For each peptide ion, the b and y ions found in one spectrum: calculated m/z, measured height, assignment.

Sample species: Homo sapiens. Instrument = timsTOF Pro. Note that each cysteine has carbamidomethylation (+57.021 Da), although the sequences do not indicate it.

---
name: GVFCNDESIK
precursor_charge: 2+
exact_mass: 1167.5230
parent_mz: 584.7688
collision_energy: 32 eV
mz: [865.372, 705.341, 591.298, 822.309, 347.229, 476.271, 1012.440, 1022.425]
intensity: [999, 830, 677, 475, 328, 328, 317, 49]
assignment: ["y7", "y6", "y5", "b7", "y3", "y4", "y8", "b9"]

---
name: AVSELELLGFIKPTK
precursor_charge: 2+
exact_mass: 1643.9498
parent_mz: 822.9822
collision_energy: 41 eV
mz: [790.482, 742.398, 248.160, 586.392, 1172.656, 1474.852, 345.213, 1059.572, 903.566, 500.271, 473.308, 733.461, 387.187, 1145.693, 1016.650, 912.504, 855.482, 1258.777, 629.314]
intensity: [999, 835, 705, 694, 525, 514, 451, 384, 367, 361, 356, 356, 339, 339, 327, 322, 271, 254, 203]
assignment: ["y7", "b7", "y2", "y5", "b11", "y13", "y3", "b10", "y8", "b5", "y4", "y6", "b4", "y10", "y9", "b9", "b8", "y11", "b6"]

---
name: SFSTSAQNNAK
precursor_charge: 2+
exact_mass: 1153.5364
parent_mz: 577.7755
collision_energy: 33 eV
mz: [732.363, 322.140, 833.411, 709.315, 423.187, 446.236]
intensity: [999, 856, 688, 638, 571, 353]
assignment: ["y7", "b3", "y8", "b7", "b4", "y4"]

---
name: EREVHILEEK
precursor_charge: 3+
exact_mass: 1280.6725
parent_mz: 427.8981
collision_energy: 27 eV
mz: [415.194, 382.706, 514.262, 631.366, 518.282, 764.405, 651.321]
intensity: [999, 723, 707, 707, 634, 634, 455]
assignment: ["b3", "b6²⁺", "b4", "y5", "y4", "b6", "b5"]

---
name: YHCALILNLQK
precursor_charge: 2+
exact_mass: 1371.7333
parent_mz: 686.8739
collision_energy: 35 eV
mz: [301.130, 645.281, 532.197, 388.255, 912.588, 461.160, 615.382, 502.298, 1098.576, 1072.618, 728.466, 758.365, 841.551]
intensity: [999, 917, 870, 570, 558, 535, 488, 476, 364, 341, 329, 294, 294]
assignment: ["b2", "b5", "b4", "y3", "y8", "b3", "y5", "y4", "b9", "y9", "y6", "b6", "y7"]

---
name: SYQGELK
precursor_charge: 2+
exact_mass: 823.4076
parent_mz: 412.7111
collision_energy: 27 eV
mz: [574.320, 446.261, 389.239, 260.197, 737.383]
intensity: [999, 920, 891, 881, 558]
assignment: ["y5", "y4", "y3", "y2", "y6"]

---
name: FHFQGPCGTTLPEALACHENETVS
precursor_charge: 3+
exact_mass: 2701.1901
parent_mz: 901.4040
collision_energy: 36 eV
mz: [466.198, 285.135, 623.787, 728.822, 615.775, 864.414, 617.283, 560.262, 772.354, 567.245, 1249.547, 432.203, 1134.502, 1136.004, 1032.436, 736.835, 931.388, 1359.584, 1472.663, 874.366, 1199.023, 1159.505, 1456.637, 1046.421, 1246.567, 1133.483, 975.384]
intensity: [999, 924, 924, 850, 670, 645, 639, 614, 614, 602, 577, 546, 527, 527, 496, 459, 440, 440, 397, 385, 379, 366, 348, 341, 292, 285, 273]
assignment: ["b8²⁺", "b2", "b11²⁺", "y13²⁺", "y11²⁺", "b16²⁺", "b5", "b4", "b14²⁺", "b10²⁺", "b22²⁺", "b3", "b20²⁺", "y21²⁺", "b9", "b13²⁺", "b8", "y12", "b13", "b7", "b21²⁺", "y10", "y13", "y9", "b11", "b10", "y8"]

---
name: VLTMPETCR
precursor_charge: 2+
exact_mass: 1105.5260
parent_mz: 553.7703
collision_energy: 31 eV
mz: [894.381, 436.197, 662.293, 565.240, 1007.465, 793.333]
intensity: [999, 736, 654, 636, 581, 182]
assignment: ["y7", "y3", "y5", "y4", "y8", "y6"]

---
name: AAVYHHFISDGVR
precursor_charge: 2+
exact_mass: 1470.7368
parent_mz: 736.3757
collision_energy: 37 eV
mz: [793.420, 930.479, 331.209, 679.331, 646.352, 1141.542, 533.268, 446.236, 826.399, 542.272, 1297.632, 1067.538, 242.150, 1198.564, 939.484, 1230.601, 405.213]
intensity: [999, 821, 422, 402, 400, 387, 340, 252, 237, 225, 200, 157, 135, 107, 75, 52, 22]
assignment: ["y7", "y8", "y3", "b6", "y6", "b10", "y5", "y4", "b7", "b5", "b12", "y9", "b3", "b11", "b8", "y10", "b4"]